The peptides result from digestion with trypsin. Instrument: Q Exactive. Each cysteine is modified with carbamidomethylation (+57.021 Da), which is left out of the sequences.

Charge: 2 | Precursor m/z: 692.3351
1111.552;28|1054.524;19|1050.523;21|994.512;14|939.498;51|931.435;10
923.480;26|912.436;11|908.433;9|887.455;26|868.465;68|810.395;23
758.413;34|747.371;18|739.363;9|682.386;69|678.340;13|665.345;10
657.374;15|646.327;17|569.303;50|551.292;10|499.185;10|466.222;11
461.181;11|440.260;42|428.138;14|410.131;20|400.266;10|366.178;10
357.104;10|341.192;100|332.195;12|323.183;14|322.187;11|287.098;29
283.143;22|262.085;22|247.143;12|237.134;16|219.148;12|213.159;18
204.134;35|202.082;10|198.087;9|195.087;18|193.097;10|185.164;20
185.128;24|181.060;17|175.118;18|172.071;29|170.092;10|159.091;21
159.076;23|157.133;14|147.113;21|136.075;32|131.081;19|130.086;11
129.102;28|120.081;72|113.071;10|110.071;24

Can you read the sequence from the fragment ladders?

At charge 2+, a precursor m/z of 692.3351 gives a neutral mass of 1382.656 Da.

The y series goes from the C-terminus, and its starting value is water plus a proton (19.018):
y1 147.113: +128.095 = K
y2 204.134: +57.021 = G
y3 341.192: +137.058 = H
y4 440.260: +99.068 = V
y5 569.303: +129.043 = E
y6 682.386: +113.083 = L/I
y7 868.465: +186.079 = W
y8 939.498: +71.033 = A
y9 1054.524: +115.026 = D
y10 1111.552: +57.028 = G
What remains between the final y ion and the whole peptide (MH+)? 272.11 = residues left unassigned

That gives {272.11}GDAWLEVHGK; these steps do not settle the rest. Any L could be I.

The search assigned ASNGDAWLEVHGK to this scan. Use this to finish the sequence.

272.11 = ASN (calculated 272.112)
Calculated mass 1382.658 Da; observed 1382.656 Da.

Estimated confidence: confident
Annotated peaks: 147.113 is y1; 204.134 is y2; 341.192 is y3; 440.260 is y4; 569.303 is y5; 682.386 is y6; 868.465 is y7; 939.498 is y8; 1054.524 is y9; 1111.552 is y10; 159.076 is b2; 129.102 is y1-H2O; 130.086 is y1-NH3; 323.183 is y3-H2O; 551.292 is y5-H2O; 428.138 is b5-NH3; 131.081 is a2; 172.071 is internal-NG; 195.087 is internal-HG; 202.082 is internal-SN; 237.134 is internal-VH; 287.098 is internal-NGD; 366.178 is internal-EVH; 110.071 is immonium H; 159.091 is immonium W